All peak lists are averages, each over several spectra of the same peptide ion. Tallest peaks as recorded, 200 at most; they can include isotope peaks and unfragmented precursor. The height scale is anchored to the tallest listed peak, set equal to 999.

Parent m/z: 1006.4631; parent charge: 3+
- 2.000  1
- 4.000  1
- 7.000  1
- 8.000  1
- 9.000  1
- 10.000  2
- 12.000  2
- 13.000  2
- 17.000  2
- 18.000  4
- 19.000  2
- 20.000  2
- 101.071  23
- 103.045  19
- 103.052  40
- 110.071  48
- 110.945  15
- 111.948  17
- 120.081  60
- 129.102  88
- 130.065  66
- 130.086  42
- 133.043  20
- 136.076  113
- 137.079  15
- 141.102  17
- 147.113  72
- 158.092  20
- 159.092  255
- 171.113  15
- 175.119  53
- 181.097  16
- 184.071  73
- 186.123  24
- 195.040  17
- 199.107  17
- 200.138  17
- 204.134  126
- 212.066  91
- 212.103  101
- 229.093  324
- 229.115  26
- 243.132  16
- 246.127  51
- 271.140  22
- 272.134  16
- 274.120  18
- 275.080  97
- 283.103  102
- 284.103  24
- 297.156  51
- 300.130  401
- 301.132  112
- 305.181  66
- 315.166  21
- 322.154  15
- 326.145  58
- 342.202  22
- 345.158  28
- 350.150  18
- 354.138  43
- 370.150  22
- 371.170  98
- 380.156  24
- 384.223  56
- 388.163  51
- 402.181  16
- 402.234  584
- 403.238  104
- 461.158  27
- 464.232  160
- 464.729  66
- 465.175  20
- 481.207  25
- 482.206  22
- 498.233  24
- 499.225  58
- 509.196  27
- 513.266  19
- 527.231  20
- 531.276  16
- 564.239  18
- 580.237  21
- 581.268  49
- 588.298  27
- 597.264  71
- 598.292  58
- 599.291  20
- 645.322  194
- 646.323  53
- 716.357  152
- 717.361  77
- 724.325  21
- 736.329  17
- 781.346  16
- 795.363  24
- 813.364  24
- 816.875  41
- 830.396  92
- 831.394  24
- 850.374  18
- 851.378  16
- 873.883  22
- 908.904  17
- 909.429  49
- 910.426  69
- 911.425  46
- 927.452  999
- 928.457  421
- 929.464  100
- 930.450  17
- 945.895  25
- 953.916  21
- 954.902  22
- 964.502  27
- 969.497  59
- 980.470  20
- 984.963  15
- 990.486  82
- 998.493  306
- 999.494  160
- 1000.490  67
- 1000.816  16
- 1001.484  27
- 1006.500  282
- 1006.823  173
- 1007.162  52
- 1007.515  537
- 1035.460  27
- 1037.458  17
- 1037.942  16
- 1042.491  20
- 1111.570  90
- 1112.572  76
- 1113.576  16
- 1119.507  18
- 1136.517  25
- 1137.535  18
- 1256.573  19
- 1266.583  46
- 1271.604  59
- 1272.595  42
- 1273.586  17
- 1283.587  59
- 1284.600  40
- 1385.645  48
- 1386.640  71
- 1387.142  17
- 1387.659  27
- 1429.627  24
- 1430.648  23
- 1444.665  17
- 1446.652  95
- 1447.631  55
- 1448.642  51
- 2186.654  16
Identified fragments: 147.113 = y1 | 204.134 = y2 | 305.181 = y3 | 402.234 = y4 | 531.276 = y5 | 588.298 = y6 | 645.322 = y7 | 716.357 = y8 | 830.396 = y9 | 927.452 = y10 | 464.232 = y10++ | 998.493 = y11 | 1111.570 = y12 | 1271.604 = y13 | 1385.645 = y14 | 229.093 = b2 | 300.130 = b3 | 371.170 = b4 | 499.225 = b5 | 598.292 = b6 | 1035.460 = b9 | 1136.517 = b10 | 1283.587 = b11 | 1446.652 = b12 | 816.875 = b13++ | 873.883 = b14++ | 953.916 = b15++ | 129.102 = y1-H2O | 130.086 = y1-NH3 | 186.123 = y2-H2O | 384.223 = y4-H2O | 513.266 = y5-H2O | 813.364 = y9-NH3 | 909.429 = y10-H2O | 910.426 = y10-NH3 | 980.470 = y11-H2O | 1386.640 = y25-NH3++ | 212.066 = b2-NH3 | 283.103 = b3-NH3 | 354.138 = b4-NH3 | 581.268 = b6-NH3 | 1119.507 = b10-NH3 | 1429.627 = b12-NH3 | 1037.458 = b17-NH3++ | 272.134 = a3 | 171.113 = int PT-CO | 181.097 = int PT-H2O | 199.107 = int PT | 212.103 = int PN | 246.127 = int C[+57.0215]L-CO | 271.140 = int AAQ | 274.120 = int C[+57.0215]L | 275.080 = int NC[+57.0215] | 301.132 = int WN | 322.154 = int YW-CO | 345.158 = int C[+57.0215]LA | 350.150 = int YW | 388.163 = int NC[+57.0215]L | 461.158 = int WNC[+57.0215] | 101.071 = immonium Q | 110.071 = immonium H | 120.081 = immonium F | 133.043 = immonium C(cam) | 136.076 = immonium Y | 159.092 = immonium W | 137.079 = immonium Y isotope | 284.103 = b3-NH3 isotope | 403.238 = y4 isotope | 464.729 = y10++ isotope | 599.291 = b6 isotope | 646.323 = y7 isotope | 717.361 = y8 isotope | 831.394 = y9 isotope | 911.425 = y10-NH3 isotope | 928.457 = y10 isotope | 929.464 = y10 2nd isotope | 999.494 = y11 isotope | 1000.490 = y11 2nd isotope | 1001.484 = y11 3rd isotope | 1037.942 = b17-NH3++ isotope | 1112.572 = y12 isotope | 1113.576 = y12 2nd isotope | 1137.535 = b10 isotope | 1272.595 = y13 isotope | 1273.586 = y13 2nd isotope | 1284.600 = b11 isotope | 1387.142 = y25-NH3++ isotope | 1387.659 = y25-NH3++ 2nd isotope | 1430.648 = b12-NH3 isotope
Best hit: NNAAQVWNHTFYWNC[+57.0215]LAPNAGGEPTGK - high, 99%
Order taken from the database: W7-H9

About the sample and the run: Sample: Escherichia coli. Which fragmentation method? HCD.